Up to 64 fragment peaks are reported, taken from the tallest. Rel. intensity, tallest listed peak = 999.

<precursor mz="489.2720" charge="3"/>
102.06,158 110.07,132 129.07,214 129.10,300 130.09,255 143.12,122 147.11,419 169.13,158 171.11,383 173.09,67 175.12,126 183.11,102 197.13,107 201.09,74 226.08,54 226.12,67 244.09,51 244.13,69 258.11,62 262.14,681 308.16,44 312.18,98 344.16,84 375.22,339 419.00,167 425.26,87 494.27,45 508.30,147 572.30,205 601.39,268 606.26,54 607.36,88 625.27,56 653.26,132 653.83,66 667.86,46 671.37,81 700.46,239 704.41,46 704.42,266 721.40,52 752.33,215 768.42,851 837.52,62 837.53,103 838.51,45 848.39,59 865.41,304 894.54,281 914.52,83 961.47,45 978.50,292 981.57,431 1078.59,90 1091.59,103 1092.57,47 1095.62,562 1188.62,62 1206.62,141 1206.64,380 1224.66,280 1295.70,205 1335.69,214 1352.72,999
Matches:
1. IGAENSGHVILLDK, 99%
Precursor mass error: +0.4 ppm
Explained intensity: 68%
Observed mass: 1464.794 Da
Annotation:
102.06,158 [immonium E] 110.07,132 [immonium H] 129.07,214 [int GA] 129.10,300 [y1-H2O] 130.09,255 [y1-NH3] 143.12,122 [a2] 147.11,419 [y1] 169.13,158 [?] 171.11,383 [b2] 173.09,67 [int AE-CO] 175.12,126 [?] 183.11,102 [?] 197.13,107 [?] 201.09,74 [int AE] 226.08,54 [int EN-H2O] 226.12,67 [?] 244.09,51 [int EN] 244.13,69 [y2-H2O] 258.11,62 [int GAE] 262.14,681 [y2] 308.16,44 [?] 312.18,98 [?] 344.16,84 [?] 375.22,339 [y3] 419.00,167 [?] 425.26,87 [?] 494.27,45 [?] 508.30,147 [?] 572.30,205 [?] 601.39,268 [y5] 606.26,54 [?] 607.36,88 [?] 625.27,56 [?] 653.26,132 [?] 653.83,66 [?] 667.86,46 [y13-H2O^2+] 671.37,81 [?] 700.46,239 [y6] 704.41,46 [?] 704.42,266 [?] 721.40,52 [?] 752.33,215 [?] 768.42,851 [?] 837.52,62 [y7] 837.53,103 [?] 838.51,45 [?] 848.39,59 [b9-NH3] 865.41,304 [b9] 894.54,281 [y8] 914.52,83 [?] 961.47,45 [b10-NH3] 978.50,292 [b10] 981.57,431 [y9] 1078.59,90 [y10-NH3] 1091.59,103 [b11] 1092.57,47 [?] 1095.62,562 [y10] 1188.62,62 [?] 1206.62,141 [?] 1206.64,380 [y11-H2O] 1224.66,280 [y11] 1295.70,205 [y12] 1335.69,214 [y13-NH3] 1352.72,999 [y13]

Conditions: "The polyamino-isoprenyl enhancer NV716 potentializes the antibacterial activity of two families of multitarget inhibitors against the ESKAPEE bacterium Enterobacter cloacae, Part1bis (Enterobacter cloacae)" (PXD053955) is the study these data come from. This sample is of Enterobacter cloacae origin. Recorded for this sample: strain: ATCC 23355; material: cell lysate; extract: streptavidin enrichment of click-labelled proteins. The proteins had been digested by trypsin. Which instrument? Q Exactive Plus. Multiply charged fragments may be listed at their singly charged m/z, since the data were charge-deconvoluted.